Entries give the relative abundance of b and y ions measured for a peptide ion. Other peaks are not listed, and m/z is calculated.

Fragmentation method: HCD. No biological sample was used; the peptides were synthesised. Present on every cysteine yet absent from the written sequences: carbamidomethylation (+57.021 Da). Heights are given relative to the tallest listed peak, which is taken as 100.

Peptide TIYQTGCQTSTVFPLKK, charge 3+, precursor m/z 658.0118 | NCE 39
(147.113 | 16) "y1"
(215.139 | 36) "b2"
(275.208 | 41) "y2"
(316.710 | 1) "y5^2"
(378.202 | 2) "b3"
(388.292 | 7) "y3"
(485.345 | 100) "y4"
(607.309 | 2) "b5"
(632.413 | 39) "y5"
(664.330 | 2) "b6"
(731.481 | 9) "y6"
(733.887 | 1) "y13^2"
(832.529 | 13) "y7"
(919.561 | 17) "y8"
(1020.609 | 14) "y9"
(1148.667 | 4) "y10"
(1308.698 | 2) "y11"
(1365.719 | 6) "y12"
(1466.767 | 5) "y13"

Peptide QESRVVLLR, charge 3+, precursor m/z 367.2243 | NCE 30
(175.119 | 52) "y1"
(288.203 | 36) "y2"
(378.266 | 8) "y6^2"
(401.287 | 100) "y3"
(421.782 | 64) "y7^2"
(463.277 | 1) "b8^2"
(486.303 | 31) "y8^2"
(500.355 | 38) "y4"
(599.424 | 12) "y5"

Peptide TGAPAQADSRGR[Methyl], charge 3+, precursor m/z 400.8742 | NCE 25
(159.076 | 23) "b2"
(230.114 | 6) "b3"
(245.148 | 9) "y4^2"
(338.180 | 2) "y6^2"
(402.210 | 7) "y7^2"
(437.728 | 15) "y8^2"
(486.254 | 100) "y9^2"
(489.289 | 2) "y4"
(521.773 | 18) "y10^2"
(550.284 | 31) "y11^2"

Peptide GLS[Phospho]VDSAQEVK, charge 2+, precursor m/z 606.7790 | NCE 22
(147.113 | 17) "y1"
(171.113 | 18) "b2"
(246.181 | 11) "y2"
(338.111 | 21) "b3"
(375.224 | 10) "y3"
(388.693 | 1) "y7^2"
(503.282 | 11) "y4"
(521.726 | 9) "y9^2"
(552.207 | 11) "b5"
(574.320 | 14) "y5"
(578.268 | 8) "y10^2"
(639.239 | 2) "b6"
(661.352 | 30) "y6"
(710.276 | 1) "b7"
(776.378 | 100) "y7"
(838.334 | 2) "b8"
(875.447 | 21) "y8"
(967.377 | 3) "b9"
(1042.445 | 38) "y9"
(1066.445 | 3) "b10"